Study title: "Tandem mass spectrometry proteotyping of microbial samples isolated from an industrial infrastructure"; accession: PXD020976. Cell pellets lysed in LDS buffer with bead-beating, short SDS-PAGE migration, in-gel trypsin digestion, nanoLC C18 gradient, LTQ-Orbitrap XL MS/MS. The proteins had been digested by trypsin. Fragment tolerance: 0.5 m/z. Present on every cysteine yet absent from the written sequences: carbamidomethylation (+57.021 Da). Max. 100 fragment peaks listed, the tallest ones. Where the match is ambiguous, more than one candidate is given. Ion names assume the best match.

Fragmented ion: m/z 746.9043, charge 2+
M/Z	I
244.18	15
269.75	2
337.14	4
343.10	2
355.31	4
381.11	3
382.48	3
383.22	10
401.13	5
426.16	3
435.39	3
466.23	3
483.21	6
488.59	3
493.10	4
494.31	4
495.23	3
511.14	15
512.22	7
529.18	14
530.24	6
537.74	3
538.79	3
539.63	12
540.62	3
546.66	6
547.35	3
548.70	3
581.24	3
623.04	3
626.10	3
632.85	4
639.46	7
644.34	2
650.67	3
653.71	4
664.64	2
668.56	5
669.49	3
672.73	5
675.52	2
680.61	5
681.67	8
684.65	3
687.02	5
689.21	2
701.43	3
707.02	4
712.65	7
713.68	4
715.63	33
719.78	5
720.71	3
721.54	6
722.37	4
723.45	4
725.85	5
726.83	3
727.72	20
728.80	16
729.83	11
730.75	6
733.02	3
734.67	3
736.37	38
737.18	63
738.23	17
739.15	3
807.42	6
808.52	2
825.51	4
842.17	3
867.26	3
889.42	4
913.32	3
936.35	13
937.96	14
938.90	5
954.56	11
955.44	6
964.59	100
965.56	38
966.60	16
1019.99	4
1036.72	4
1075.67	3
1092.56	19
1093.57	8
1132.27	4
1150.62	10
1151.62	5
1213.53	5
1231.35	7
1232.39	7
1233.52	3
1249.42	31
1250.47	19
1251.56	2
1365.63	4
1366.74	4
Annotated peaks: 244.18 y2 +PK; 539.63 y5 +PVV; 668.56 y6 +E; 964.59 y9 +PQA; 1092.56 y10 +Q; 401.13 b4; 529.18 b5 +Q; 825.51 b8 +PQA; 954.56 b9 +E; 1150.62 b11 +PV; 1249.42 b12 +V; 721.54 y7-H2O; 1075.67 y10-NH3; 383.22 b4-H2O; 511.14 b5-H2O; 736.37 b7-H2O; 807.42 b8-H2O; 936.35 b9-H2O; 530.24 b5+i; 540.62 y5+i; 669.49 y6+i; 955.44 b9+i; 965.56 y9+i; 1093.57 y10+i; 1151.62 b11+i; 1250.47 b12+i
Hits:
1) EGTIQPQAEPVVPK, 99%
Molecular formula: C66H109N17O22
Calculated monoisotopic mass: 1491.7933 Da
Error: +0.5 ppm
Matched intensity: 48%
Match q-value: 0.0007
Protein match: ATP citrate synthase (LEL_09648, A0A168C7Z3)
Measured neutral mass: 1491.794 Da